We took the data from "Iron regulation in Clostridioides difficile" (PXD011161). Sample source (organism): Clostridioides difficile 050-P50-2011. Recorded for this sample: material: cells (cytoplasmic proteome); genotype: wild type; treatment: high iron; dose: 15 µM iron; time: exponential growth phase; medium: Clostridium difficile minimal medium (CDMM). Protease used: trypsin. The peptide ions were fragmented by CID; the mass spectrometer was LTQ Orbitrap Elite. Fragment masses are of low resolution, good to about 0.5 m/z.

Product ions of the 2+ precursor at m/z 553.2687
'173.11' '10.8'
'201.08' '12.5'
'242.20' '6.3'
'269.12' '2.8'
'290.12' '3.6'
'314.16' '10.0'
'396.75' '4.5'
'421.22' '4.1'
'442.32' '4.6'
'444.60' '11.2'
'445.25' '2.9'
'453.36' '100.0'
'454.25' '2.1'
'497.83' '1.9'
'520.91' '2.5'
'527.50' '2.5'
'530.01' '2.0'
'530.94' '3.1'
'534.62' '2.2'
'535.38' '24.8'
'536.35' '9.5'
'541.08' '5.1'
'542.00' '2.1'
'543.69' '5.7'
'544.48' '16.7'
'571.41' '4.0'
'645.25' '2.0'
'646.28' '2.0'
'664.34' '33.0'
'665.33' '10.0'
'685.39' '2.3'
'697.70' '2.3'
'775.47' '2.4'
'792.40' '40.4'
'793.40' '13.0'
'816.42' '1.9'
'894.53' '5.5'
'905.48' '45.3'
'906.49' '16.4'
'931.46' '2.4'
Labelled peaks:
| m/z | ion |
|---|---|
| 173.11 | a2 |
| 201.08 | b2 |
| 290.12 | y2 |
| 314.16 | b3 |
| 396.75 | y6²⁺ |
| 421.22 | y3 |
| 442.32 | b4 |
| 453.36 | y7²⁺ |
| 535.38 | y4 |
| 536.35 | y4 13C |
| 544.48 | prec-H2O²⁺ |
| 571.41 | b5 |
| 646.28 | y5-H2O |
| 664.34 | y5 |
| 665.33 | y5 13C |
| 685.39 | b6 |
| 792.40 | y6 |
| 793.40 | y6 13C |
| 816.42 | b7 |
| 905.48 | y7 |
| 906.49 | y7 13C |
| 931.46 | b8 |
Assignment: SILQENMDR (99%)
Modified residues: none; Molecular formula: C44H76N14O17S; Matched intensity: 85%; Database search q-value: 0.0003; Measured neutral mass: 1104.523 Da